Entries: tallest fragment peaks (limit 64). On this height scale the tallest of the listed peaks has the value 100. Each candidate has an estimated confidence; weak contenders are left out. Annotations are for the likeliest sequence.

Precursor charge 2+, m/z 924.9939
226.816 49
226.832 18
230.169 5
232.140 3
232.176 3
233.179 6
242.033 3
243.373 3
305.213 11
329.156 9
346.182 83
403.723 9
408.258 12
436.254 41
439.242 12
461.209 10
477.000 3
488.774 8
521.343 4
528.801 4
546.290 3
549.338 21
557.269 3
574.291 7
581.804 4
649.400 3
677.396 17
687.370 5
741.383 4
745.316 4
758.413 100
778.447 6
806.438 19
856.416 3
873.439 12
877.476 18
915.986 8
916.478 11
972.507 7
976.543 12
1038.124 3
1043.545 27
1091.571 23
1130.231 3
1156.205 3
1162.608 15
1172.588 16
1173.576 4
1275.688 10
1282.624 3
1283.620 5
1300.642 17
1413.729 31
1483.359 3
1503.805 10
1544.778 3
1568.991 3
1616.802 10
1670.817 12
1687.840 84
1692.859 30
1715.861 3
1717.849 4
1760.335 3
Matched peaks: 232.140: y2 +GR, 346.182: y3 +N, 461.209: y4 +D, 574.291: y5 +L, 687.370: y6 +L, 758.413: y7 +A, 873.439: y8 +D, 972.507: y9 +V, 1043.545: y10 +A, 1172.588: y11 +E, 1300.642: y12 +Q, 1413.729: y13 +L, 436.254: b1 +(tmtpro)-M, 549.338: b2 +L, 677.396: b3 +Q, 806.438: b4 +E, 877.476: b5 +A, 976.543: b6 +V, 1091.571: b7 +D, 1162.608: b8 +A, 1275.688: b9 +L, 1503.805: b11 +LD, 329.156: y3-17, 557.269: y5-17, 741.383: y7-17, 856.416: y8-17, 1282.624: y12-18, 1283.620: y12-17, 408.258: a1, 521.343: a2, 649.400: a3, 778.447: a4, 915.986: precursor-18^2, 916.478: precursor-17^2, 305.213: whole tag
Peptide: (tmtpro)-MLQEAVDALLDNGR
How sure: 99%
Modified residues: a TMTpro tag on the N-terminus | Monoisotopic mass: 1847.9736 Da | Precursor mass error: -0.2 ppm | Intensity explained: 66% | Bonds covered: 12 of 13 | Protein: DNA-directed RNA polymerase subunit beta' (rpoC, Q6MJ10) | Protein's organism: Bdellovibrio bacteriovorus | Residues the ladder does not order: G13-R14

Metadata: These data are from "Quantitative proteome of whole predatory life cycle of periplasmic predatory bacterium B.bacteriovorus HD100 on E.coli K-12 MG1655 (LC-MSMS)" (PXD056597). Organism: Bdellovibrio bacteriovorus HD100. Enzymatic digestion was performed using trypsin. Run on Orbitrap Fusion Lumos.